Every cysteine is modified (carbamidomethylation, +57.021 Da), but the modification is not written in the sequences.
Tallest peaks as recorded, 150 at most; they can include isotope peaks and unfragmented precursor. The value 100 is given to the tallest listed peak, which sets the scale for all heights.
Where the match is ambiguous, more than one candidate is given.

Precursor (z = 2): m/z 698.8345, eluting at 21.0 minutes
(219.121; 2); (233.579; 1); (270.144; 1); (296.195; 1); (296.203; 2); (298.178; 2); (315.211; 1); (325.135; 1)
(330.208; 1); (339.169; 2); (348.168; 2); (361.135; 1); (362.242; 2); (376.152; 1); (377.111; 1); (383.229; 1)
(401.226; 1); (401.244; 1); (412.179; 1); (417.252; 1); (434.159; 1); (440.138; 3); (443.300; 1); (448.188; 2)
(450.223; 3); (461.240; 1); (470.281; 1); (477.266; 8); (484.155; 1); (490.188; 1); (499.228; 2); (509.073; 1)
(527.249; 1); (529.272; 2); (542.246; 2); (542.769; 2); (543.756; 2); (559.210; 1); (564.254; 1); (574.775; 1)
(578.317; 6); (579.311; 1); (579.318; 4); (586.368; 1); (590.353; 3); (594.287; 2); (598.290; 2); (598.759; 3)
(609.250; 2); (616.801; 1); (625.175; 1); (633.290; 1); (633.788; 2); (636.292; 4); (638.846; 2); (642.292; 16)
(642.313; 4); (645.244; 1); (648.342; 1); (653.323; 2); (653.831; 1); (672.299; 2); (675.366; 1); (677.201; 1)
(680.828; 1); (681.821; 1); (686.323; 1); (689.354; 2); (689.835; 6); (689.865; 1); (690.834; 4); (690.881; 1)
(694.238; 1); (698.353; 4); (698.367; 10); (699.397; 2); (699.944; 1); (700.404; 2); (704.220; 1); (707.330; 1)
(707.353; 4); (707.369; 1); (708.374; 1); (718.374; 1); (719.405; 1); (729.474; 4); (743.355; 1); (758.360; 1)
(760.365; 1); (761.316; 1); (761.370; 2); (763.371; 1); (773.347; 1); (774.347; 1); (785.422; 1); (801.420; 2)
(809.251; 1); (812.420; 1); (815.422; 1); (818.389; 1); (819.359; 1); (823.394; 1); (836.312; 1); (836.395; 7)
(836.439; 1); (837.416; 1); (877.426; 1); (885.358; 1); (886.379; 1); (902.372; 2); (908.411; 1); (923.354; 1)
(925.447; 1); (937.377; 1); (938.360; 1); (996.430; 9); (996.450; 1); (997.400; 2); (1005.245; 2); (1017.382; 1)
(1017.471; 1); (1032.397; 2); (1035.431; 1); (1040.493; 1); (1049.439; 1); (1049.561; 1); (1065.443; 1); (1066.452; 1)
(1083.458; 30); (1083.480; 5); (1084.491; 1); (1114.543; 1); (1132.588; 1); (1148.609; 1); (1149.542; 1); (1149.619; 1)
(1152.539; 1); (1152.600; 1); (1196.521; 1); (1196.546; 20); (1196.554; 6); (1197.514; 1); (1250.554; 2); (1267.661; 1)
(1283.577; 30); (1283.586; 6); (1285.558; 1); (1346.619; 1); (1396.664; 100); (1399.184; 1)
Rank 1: ISLSCEETDSKK
P(correct): 0.99
Mods: only the fixed ones; Chemical formula: C56H97N15O24S; Theoretical neutral mass: 1395.6552 Da; Error: -0.5 ppm; Backbone bonds with an ion: 10 of 11; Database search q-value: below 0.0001; Source protein: Uncharacterized protein (D1632_12585, A0A3M7L6T3); Protein positions: 87-98; Observed mass: 1395.654 Da; Order not shown by the fragments: S10-K11
Fragment matches: 296.195 -> b3-H2O | 362.242 -> y3 | 377.111 -> int. SCE | 383.229 -> b4-H2O | 401.244 -> b4 | 448.188 -> int. SLSC | 477.266 -> y4 | 578.317 -> y5 | 579.318 -> y5 isotope | 633.290 -> y11-H2O^2 | 633.788 -> y11-H2O^2 isotope | 642.292 -> y11^2 | 672.299 -> b6-H2O | 689.354 -> y6-H2O | 689.835 -> parent-H2O^2 | 707.353 -> y6 | 818.389 -> y7-H2O | 819.359 -> b7 | 836.395 -> y7 | 996.430 -> y8 | 1035.431 -> b9 | 1065.443 -> y9-H2O | 1066.452 -> y9-H2O isotope | 1083.458 -> y9 | 1196.546 -> y10 | 1250.554 -> b11 | 1283.577 -> y11 | 1396.664 -> parent

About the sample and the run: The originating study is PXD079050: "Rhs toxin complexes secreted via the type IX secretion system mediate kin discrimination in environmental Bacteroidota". Material from Chryseobacterium nematophagum was analysed. Experimental condition: material: culture supernatant (secreted proteins); genotype: wild type; time: overnight culture; extract: TCA precipitation. The digesting enzyme was trypsin. Tandem mass spectra were obtained on timsTOF HT.